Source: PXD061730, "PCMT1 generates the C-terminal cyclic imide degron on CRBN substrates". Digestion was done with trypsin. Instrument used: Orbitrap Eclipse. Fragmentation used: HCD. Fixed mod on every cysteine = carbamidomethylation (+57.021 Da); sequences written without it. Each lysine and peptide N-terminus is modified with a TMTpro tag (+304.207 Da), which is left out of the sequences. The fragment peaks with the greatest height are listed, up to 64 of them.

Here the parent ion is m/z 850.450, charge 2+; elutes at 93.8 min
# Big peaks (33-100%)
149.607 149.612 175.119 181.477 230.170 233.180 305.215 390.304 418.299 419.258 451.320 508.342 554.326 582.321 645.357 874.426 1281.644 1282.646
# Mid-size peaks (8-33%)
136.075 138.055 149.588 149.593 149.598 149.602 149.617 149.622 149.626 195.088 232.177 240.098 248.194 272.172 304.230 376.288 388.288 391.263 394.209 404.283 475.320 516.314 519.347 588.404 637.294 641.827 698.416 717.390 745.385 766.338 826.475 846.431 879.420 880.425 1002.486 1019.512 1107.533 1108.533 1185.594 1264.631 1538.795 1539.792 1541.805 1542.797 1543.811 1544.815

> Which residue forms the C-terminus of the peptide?
K (lysine).

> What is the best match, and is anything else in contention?
NYYEQW[Trp->Kynurenin]GK
Conf.: 0.90
Competing matches: nothing close

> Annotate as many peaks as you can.
  136.075 immonium Y
  305.215 tag ion
  391.263 a1+
  419.258 b1+
  451.320 y1+
  508.342 y2+
  554.326 a2+
  582.321 b2+
  698.416 y3+
  717.390 a3+
  745.385 b3+
  826.475 y4+
  846.431 a4+
  874.426 b4+
  1002.486 b5+
  1281.644 y7+

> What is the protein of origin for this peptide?
Heterogeneous nuclear ribonucleoproteins A2/B1 (HNRNPA2B1, P22626, Homo sapiens), residues 39 to 46; it is shared, with other genes numbering 1.

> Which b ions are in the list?
b1, b2, b3, b4 and b5.

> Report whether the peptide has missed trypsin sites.
No missed cleavages.

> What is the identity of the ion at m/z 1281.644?
m/z 1281.644 is y7+: the last 7 residues (YYEQWGK), charge 1+.